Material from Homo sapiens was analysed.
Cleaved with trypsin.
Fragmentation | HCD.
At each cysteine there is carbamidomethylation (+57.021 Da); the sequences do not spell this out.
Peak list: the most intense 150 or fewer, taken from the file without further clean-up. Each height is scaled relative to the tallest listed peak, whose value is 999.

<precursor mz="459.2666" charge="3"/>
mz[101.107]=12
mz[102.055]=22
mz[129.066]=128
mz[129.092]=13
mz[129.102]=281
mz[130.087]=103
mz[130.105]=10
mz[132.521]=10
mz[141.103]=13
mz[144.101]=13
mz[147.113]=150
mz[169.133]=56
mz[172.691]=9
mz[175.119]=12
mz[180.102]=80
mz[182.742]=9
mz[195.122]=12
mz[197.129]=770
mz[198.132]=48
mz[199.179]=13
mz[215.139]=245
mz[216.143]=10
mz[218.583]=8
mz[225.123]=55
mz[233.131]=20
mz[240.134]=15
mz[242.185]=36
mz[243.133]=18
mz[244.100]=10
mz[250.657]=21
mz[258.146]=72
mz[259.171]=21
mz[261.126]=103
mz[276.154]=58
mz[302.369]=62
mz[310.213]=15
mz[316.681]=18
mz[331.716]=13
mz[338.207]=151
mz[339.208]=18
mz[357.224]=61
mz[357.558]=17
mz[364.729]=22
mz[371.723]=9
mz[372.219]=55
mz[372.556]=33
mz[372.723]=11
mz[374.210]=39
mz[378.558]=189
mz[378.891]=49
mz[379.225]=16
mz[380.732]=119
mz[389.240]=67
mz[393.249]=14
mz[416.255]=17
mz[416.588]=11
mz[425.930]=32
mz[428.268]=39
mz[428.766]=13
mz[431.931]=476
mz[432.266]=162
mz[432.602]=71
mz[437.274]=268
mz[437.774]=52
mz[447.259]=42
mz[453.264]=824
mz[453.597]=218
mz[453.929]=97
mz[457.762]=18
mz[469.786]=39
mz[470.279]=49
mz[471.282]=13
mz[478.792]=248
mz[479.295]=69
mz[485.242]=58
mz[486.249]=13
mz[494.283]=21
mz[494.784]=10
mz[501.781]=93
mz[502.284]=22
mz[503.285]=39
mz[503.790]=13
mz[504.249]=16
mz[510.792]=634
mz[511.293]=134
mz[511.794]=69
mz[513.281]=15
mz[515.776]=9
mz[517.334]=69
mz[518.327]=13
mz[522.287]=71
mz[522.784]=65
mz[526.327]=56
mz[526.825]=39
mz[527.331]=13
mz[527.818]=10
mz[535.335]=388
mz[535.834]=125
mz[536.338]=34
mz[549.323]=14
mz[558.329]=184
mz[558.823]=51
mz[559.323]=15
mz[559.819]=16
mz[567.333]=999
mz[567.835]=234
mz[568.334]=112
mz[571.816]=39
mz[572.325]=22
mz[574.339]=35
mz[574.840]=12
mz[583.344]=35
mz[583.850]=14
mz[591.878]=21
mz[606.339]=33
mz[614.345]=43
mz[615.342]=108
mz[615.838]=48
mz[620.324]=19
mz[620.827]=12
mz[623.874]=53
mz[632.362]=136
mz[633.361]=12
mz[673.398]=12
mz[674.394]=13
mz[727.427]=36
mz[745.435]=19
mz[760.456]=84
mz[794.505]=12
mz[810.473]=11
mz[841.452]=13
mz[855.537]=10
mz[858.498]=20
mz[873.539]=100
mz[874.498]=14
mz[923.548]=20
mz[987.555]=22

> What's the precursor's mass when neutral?
It is 1374.778 Da, since (m/z − 1.00728) × 3 gives that value.

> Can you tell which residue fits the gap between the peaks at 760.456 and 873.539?
The observed gap, 113.083, agrees with the residue mass of leucine or isoleucine (L/I), 113.084.

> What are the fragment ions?
147.113 y1 +K, 276.154 y2 +E, 389.240 y3 +L, 195.122 y3^2, 517.334 y4 +K, 259.171 y4^2, 632.362 y5 +D, 316.681 y5^2, 760.456 y6 +K, 380.732 y6^2, 873.539 y7 +L, 437.274 y7^2, 510.792 y8^2 +M(+15.99), 567.333 y9^2 +L, 378.558 y9^3, 623.874 y10^2 +I, 416.255 y10^3, 243.133 b2 +EI, 987.555 b8, 494.283 b8^2, 615.342 b10^2 +LE, 129.102 y1-H2O, 130.087 y1-NH3, 258.146 y2-H2O, 250.657 y4-NH3^2, 614.345 y5-H2O, 371.723 y6-H2O^2, 855.537 y7-H2O, 428.268 y7-H2O^2, 478.792 y8-CH4SO^2, 501.781 y8-H2O^2, 535.335 y9-CH4SO^2, 558.329 y9-H2O^2, 558.823 y9-NH3^2, 591.878 y10-CH4SO^2, 225.123 b2-H2O, 338.207 b3-H2O, 485.242 b4-H2O, 841.452 b7-H2O, 606.339 b10-H2O^2, 102.055 a1, 215.139 a2, 453.264 precursor-H2O^3, 233.131 internal LM(+15.99)-CO, 242.185 internal LK, 261.126 internal LM(+15.99), 374.210 internal ILM(+15.99), 504.249 internal M(+15.99)LKD, 101.107 immonium K, 130.105 y1-H2O M+1, 216.143 a2 M+1, 339.208 b3-H2O M+1, 378.891 y9^3 M+1, 379.225 y9^3 M+2, 416.588 y10^3 M+1, 428.766 y7-H2O^2 M+1, 437.774 y7^2 M+1, 453.597 precursor-H2O^3 M+1, 453.929 precursor-H2O^3 M+2, 479.295 y8-CH4SO^2 M+1, 486.249 b4-H2O M+1, 494.784 b8^2 M+1, 502.284 y8-H2O^2 M+1, 511.293 y8^2 M+1, 511.794 y8^2 M+2, 535.834 y9-CH4SO^2 M+1, 536.338 y9-CH4SO^2 M+2, 559.323 y9-NH3^2 M+1, 567.835 y9^2 M+1, 568.334 y9^2 M+2, 615.838 b10^2 M+1, 633.361 y5 M+1

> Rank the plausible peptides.
EILM(+15.99)LKDKLEK (confident)